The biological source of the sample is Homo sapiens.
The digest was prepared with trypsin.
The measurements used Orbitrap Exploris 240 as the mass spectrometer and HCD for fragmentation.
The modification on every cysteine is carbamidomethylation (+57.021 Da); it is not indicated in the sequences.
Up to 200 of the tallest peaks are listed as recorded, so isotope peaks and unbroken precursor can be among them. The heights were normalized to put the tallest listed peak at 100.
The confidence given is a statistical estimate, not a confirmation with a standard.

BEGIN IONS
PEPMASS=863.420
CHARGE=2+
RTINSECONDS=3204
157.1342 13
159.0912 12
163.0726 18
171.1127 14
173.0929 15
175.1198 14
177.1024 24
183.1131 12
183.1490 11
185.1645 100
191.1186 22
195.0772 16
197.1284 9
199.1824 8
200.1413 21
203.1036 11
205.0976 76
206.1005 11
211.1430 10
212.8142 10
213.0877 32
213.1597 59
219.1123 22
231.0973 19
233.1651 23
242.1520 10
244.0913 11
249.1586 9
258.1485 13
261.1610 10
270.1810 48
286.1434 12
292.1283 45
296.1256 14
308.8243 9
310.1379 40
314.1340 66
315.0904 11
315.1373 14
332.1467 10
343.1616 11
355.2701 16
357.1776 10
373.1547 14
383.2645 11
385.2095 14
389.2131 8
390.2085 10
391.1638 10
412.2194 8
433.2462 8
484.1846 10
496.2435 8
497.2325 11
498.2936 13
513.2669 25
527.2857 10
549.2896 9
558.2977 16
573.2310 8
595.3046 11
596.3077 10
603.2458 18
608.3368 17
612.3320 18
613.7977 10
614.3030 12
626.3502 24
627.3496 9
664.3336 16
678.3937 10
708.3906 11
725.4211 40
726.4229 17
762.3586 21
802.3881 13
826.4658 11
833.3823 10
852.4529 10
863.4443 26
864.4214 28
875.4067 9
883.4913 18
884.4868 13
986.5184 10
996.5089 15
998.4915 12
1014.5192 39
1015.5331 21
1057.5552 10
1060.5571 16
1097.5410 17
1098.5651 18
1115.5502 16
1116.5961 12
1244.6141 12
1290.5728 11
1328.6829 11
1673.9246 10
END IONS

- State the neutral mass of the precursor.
  Neutral mass: 1724.825 Da; formula: (m/z − 1.00728) × 2.

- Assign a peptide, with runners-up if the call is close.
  {"IVGLDQVTGMTETAFGS": "high"}

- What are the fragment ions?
    163.0726 y2
  185.1645 a2
  213.1597 b2
  270.1810 b3
  292.1283 y3-H2O
  310.1379 y3
  314.1340 int(TET-H2O)
  315.1373 int(TET-H2O) iso1
  332.1467 int(TET)
  343.1616 int(DQV)
  355.2701 a4
  357.1776 int(LDQ)
  383.2645 b4
  385.2095 int(VGLD)
  391.1638 int(TGMT)
  498.2936 b5
  608.3368 b6-H2O
  626.3502 b6
  627.3496 b6 iso1
  708.3906 b7-NH3
  725.4211 b7
  726.4229 b7 iso1
  826.4658 b8
  883.4913 b9
  884.4868 b9 iso1
  996.5089 b10-H2O
  1014.5192 b10
  1098.5651 b11-NH3
  1244.6141 b12

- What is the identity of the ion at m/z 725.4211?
  m/z 725.4211 = b7; the first 7 residues (IVGLDQV), charge 1+.

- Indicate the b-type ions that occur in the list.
  b2, b3, b4, b5, b6, b7, b8, b9, b10 and b12.